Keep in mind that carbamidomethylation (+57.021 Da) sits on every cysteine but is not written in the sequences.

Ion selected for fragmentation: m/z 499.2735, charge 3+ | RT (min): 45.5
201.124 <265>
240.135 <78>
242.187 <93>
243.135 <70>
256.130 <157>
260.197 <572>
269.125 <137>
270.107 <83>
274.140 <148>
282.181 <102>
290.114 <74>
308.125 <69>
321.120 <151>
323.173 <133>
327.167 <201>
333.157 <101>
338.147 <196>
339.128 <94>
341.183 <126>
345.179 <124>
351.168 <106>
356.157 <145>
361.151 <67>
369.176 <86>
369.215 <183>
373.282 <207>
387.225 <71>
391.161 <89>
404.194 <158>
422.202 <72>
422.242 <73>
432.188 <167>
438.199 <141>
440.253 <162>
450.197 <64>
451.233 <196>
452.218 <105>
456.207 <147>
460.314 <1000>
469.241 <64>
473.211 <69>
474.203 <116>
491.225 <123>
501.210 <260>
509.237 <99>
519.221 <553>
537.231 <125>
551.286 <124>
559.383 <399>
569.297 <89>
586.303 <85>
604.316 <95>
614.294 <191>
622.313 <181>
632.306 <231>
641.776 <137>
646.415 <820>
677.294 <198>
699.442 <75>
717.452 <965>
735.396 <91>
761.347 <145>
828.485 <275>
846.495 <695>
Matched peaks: 260.197 [y2 +LK]; 373.282 [y3 +I]; 460.314 [y4 +S]; 559.383 [y5 +V]; 646.415 [y6 +S]; 717.452 [y7 +A]; 846.495 [y8 +E]; 450.197 [b5]; 537.231 [b6 +S]; 242.187 [y2-H2O]; 699.442 [y7-H2O]; 828.485 [y8-H2O]; 269.125 [b4-H2O]; 432.188 [b5-H2O]; 519.221 [b6-H2O]; 632.306 [b7-H2O]; 761.347 [b8-H2O]; 422.202 [a5]; 509.237 [a6]; 201.124 [int. SI]; 243.135 [int. IE]; 256.130 [int. SVS-H2O]; 274.140 [int. SVS]; 290.114 [int. GYS-H2O]; 308.125 [int. GYS]; 345.179 [int. ASVS]; 387.225 [int. SVSI]
Leading candidate: AGTGYSIEASVSILK 0.99
Error: +3.8 ppm; Intensity explained: 62%; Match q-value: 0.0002; From protein: Apolipophorin isoform X1 (LOC113521068, A0A6J1X726); Protein positions: 358-372; Organism: Galleria mellonella; Residues whose order the peaks leave open: A1-Y5, L14-K15

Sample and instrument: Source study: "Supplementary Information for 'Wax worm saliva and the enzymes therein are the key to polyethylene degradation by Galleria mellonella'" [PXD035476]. The sample was prepared from Galleria mellonella. Experimental condition: material: saliva; time: larva; medium: beeswax. Proteolysis was carried out with trypsin. Measurements were performed with Q Exactive HF as the instrument.